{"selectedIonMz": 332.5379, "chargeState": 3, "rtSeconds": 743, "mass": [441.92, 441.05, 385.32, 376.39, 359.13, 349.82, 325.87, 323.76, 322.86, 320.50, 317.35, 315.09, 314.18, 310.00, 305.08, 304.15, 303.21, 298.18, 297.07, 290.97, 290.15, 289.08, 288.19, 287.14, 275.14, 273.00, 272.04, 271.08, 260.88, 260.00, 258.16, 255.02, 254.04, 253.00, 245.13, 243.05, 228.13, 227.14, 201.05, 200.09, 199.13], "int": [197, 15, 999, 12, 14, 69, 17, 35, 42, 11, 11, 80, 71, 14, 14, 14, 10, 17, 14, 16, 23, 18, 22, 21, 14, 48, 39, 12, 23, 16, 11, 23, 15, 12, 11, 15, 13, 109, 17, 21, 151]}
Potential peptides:
  IIAPNKPSR	95%
Modifications: none
Monoisotopic mass: 994.5924 Da
Error: -0.5 ppm
Explained intensity: 66%
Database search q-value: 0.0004
Observed mass: 994.592 Da
Ions assigned: y6(2+) 349.82; y7(2+) 385.32; y8(2+) 441.92; b2 227.14; a2 199.13

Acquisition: The sample was digested using trypsin. Fragmentation was carried out by CID, with LTQ Orbitrap Velos as the instrument. The fragment scans are low resolution (about ±0.5 m/z).